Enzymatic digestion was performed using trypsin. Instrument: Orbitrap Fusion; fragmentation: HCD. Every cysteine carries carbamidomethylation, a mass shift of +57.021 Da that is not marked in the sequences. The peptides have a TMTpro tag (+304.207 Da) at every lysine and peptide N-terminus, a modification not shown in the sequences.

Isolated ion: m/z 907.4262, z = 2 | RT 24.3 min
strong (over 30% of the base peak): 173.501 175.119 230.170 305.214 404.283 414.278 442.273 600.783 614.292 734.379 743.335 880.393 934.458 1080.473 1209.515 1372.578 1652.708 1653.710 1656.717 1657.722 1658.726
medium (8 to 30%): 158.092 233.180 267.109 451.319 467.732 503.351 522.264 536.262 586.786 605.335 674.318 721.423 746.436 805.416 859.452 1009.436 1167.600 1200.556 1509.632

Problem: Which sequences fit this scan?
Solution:
1) HYEAEHEFYER (confidence 99%)

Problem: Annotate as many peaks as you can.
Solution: 175.119 -> y1; 614.292 -> y4; 743.335 -> y5; 880.393 -> y6; 1009.436 -> y7; 1080.473 -> y8; 1209.515 -> y9; 1372.578 -> y10; 442.273 -> b1; 605.335 -> b2; 734.379 -> b3; 805.416 -> b4; 934.458 -> b5; 467.732 -> b5 2+; 536.262 -> b6 2+; 1200.556 -> b7; 600.783 -> b7 2+; 674.318 -> b8 2+; 158.092 -> y1-NH3; 414.278 -> a1; 267.109 -> int. EH; 305.214 -> whole tag

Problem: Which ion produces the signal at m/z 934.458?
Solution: It is b5 at m/z 934.458: the first 5 residues (HYEAE), charge 1+.

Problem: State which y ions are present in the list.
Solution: y1, y4, y5, y6, y7, y8, y9 and y10.